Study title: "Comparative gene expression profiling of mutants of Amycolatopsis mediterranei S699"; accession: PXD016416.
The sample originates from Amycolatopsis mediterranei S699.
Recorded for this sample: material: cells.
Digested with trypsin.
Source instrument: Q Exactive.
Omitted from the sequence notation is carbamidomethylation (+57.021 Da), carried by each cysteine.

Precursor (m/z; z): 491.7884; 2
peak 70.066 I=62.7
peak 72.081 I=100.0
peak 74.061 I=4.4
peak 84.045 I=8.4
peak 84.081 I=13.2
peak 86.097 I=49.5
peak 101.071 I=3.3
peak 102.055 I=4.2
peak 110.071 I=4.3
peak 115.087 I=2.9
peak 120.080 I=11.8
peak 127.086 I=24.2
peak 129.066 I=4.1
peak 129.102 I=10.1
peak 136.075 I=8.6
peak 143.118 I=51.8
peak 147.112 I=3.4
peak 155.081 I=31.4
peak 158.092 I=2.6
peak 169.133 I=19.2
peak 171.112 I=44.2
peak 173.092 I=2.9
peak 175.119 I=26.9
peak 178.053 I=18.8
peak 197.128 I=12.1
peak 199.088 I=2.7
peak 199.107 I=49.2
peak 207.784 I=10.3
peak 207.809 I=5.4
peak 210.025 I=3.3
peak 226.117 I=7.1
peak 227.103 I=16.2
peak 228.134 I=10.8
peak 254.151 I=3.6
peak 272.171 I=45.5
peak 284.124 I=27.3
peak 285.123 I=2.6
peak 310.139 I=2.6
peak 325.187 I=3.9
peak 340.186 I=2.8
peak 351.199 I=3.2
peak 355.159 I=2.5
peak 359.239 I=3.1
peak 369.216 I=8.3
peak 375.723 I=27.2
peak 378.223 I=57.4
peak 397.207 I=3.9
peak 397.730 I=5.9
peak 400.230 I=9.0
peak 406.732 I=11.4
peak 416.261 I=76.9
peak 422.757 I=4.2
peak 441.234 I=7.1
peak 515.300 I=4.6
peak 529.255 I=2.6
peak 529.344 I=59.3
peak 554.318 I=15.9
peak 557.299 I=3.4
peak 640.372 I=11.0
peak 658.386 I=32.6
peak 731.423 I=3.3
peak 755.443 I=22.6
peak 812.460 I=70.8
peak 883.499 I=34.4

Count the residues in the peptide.
10 residues in total.

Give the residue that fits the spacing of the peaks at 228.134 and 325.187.
Gap: 97.053 | Match: proline (P) | Residue mass: 97.053

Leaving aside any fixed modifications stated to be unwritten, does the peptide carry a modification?
No reportable modification.

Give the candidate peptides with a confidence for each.
VAGPELGAIR [confident]

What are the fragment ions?
imm P = 70.066; imm V = 72.081; imm E-H2O = 84.045; imm L/I = 86.097; internal AG-CO = 101.071; imm E = 102.055; internal GP-CO = 127.086; internal AG = 129.066; a2 = 143.118; internal GP = 155.081; y1-NH3 = 158.092; b2 = 171.112; y1 = 175.119; internal PE-CO = 199.107; internal AGP = 226.117; internal PE = 227.103; b3 = 228.134; internal GPE = 284.124; b4 = 325.187; internal PEL = 340.186; internal AGPE = 355.159; y3 = 359.239; y7-H2O^2 = 369.216; y7^2 = 378.223; internal GPEL = 397.207; y8-H2O^2 = 397.730; y8^2 = 406.732; y4 = 416.261; y5 = 529.344; y6-H2O = 640.372; y6 = 658.386; y7 = 755.443; y8 = 812.460; y9 = 883.499

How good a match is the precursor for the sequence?
Theoretical m/z = 491.7876, thus error = +1.5 ppm.

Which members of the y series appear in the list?
y1, y3, y4, y5, y6, y7, y8 and y9.